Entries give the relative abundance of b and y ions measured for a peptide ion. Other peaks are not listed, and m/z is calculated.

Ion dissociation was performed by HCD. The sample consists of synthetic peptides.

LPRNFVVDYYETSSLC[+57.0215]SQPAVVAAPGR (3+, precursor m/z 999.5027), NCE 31
175.119 / 8 <y1>; 211.144 / 2 <b2>; 329.193 / 46 <y3>; 400.230 / 23 <y4>;
419.251 / 7 <y9++>; 471.264 / 30 <b8++>; 471.267 / 30 <y5>; 552.795 / 4 <b9++>;
570.336 / 34 <y6>; 628.357 / 2 <b5>; 634.327 / 1 <b10++>; 669.404 / 10 <y7>;
698.848 / 5 <b11++>; 727.425 / 9 <b6>; 740.441 / 5 <y8>; 749.372 / 5 <b12++>;
750.385 / 4 <y15++>; 826.493 / 14 <b7>; 837.494 / 100 <y9>; 941.520 / 23 <b8>;
965.553 / 16 <y10>; 1016.478 / 2 <b17++>; 1052.585 / 24 <y11>; 1104.584 / 13 <b9>;
1212.615 / 29 <y12>; 1267.647 / 7 <b10>; 1325.699 / 8 <y13>; 1396.690 / 8 <b11>;
1412.731 / 7 <y14>; 1499.763 / 5 <y15>

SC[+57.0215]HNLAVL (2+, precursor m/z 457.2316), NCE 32
132.102 / 51 <y1>; 231.170 / 26 <y2>; 248.070 / 1 <b2>; 250.090 / 1 <b4++>;
306.632 / 7 <b5++>; 342.150 / 9 <b6++>; 385.129 / 12 <b3>; 499.172 / 35 <b4>;
612.256 / 50 <b5>; 683.293 / 100 <b6>; 782.361 / 14 <b7>

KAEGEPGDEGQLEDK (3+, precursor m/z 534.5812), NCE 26
147.113 / 5 <y1>; 200.139 / 4 <b2>; 262.140 / 18 <y2>; 306.653 / 4 <b6++>;
329.182 / 11 <b3>; 335.164 / 4 <b7++>; 345.177 / 4 <y6++>; 386.203 / 4 <b4>;
391.182 / 14 <y3>; 392.677 / 3 <b8++>; 409.698 / 10 <y7++>; 457.199 / 6 <b9++>;
467.212 / 13 <y8++>; 485.709 / 2 <b10++>; 504.266 / 34 <y4>; 515.246 / 100 <b5>;
544.249 / 71 <y10++>; 549.739 / 3 <b11++>; 606.281 / 2 <b12++>; 612.299 / 3 <b6>;
632.325 / 7 <y5>; 669.320 / 28 <b7>; 689.346 / 100 <y6>; 784.347 / 25 <b8>;
818.389 / 20 <y7>; 913.390 / 11 <b9>; 933.416 / 16 <y8>; 970.411 / 2 <b10>;
990.437 / 14 <y9>; 1087.490 / 2 <y10>; 1098.470 / 3 <b11>

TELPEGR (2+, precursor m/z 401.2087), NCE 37
175.119 / 24 <y1>; 229.622 / 17 <y4++>; 231.098 / 66 <b2>; 232.140 / 44 <y2>;
361.183 / 13 <y3>; 458.236 / 100 <y4>; 571.320 / 38 <y5>; 700.362 / 4 <y6>

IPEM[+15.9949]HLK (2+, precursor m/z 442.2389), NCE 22
147.113 / 3 <y1>; 211.144 / 3 <b2>; 260.197 / 2 <y2>; 337.171 / 1 <y5++>;
340.187 / 1 <b3>; 369.186 / 1 <b6++>; 385.697 / 100 <y6++>; 397.256 / 1 <y3>;
544.291 / 1 <y4>; 624.281 / 3 <b5>; 673.334 / 8 <y5>; 737.365 / 3 <b6>;
770.387 / 26 <y6>

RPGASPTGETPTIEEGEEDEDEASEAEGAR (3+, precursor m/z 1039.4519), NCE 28
175.119 / 21 <y1>; 246.156 / 4 <y2>; 254.161 / 7 <b2>; 303.178 / 36 <y3>;
432.220 / 19 <y4>; 469.252 / 16 <b5>; 477.736 / 12 <b10++>; 503.257 / 32 <y5>;
576.786 / 29 <b12++>; 632.300 / 23 <y6>; 667.352 / 13 <b7>; 697.849 / 25 <b14++>;
719.332 / 49 <y7>; 762.370 / 13 <b15++>; 790.369 / 46 <y8>; 790.881 / 15 <b16++>;
853.416 / 37 <b9>; 855.402 / 22 <b17++>; 919.412 / 24 <y9>; 919.924 / 10 <b18++>;
954.464 / 100 <b10>; 1034.438 / 44 <y10>; 1081.946 / 15 <y20++>; 1152.564 / 27 <b12>;
1163.481 / 24 <y11>; 1163.993 / 8 <b22++>; 1278.508 / 40 <y12>; 1394.691 / 22 <b14>;
1407.551 / 29 <y13>; 1523.734 / 13 <b15>; 1536.593 / 8 <y14>; 1593.615 / 23 <y15>;
1709.798 / 6 <b17>; 1722.657 / 12 <y16>

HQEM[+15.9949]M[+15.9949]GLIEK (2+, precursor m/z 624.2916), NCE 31
147.113 / 66 <y1>; 266.125 / 92 <b2>; 276.155 / 100 <y2>; 345.123 / 17 <b5++>;
373.633 / 48 <b6++>; 389.239 / 79 <y3>; 395.167 / 14 <b3>; 430.175 / 10 <b7++>;
502.324 / 3 <y4>; 555.762 / 10 <y9++>; 559.345 / 11 <y5>; 706.380 / 9 <y6>;
746.260 / 50 <b6>; 853.416 / 12 <y7>; 859.344 / 70 <b7>; 972.428 / 49 <b8>;
982.458 / 56 <y8>; 1101.470 / 25 <b9>; 1110.517 / 28 <y9>

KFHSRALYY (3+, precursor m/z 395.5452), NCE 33
182.081 / 100 <y1>; 276.171 / 6 <b2>; 328.685 / 6 <b5++>; 345.145 / 5 <y2>;
364.204 / 18 <b6++>; 413.230 / 5 <b3>; 420.746 / 45 <b7++>; 502.277 / 6 <b8++>;
656.363 / 5 <b5>; 727.400 / 10 <b6>; 772.399 / 4 <y6>; 840.484 / 20 <b7>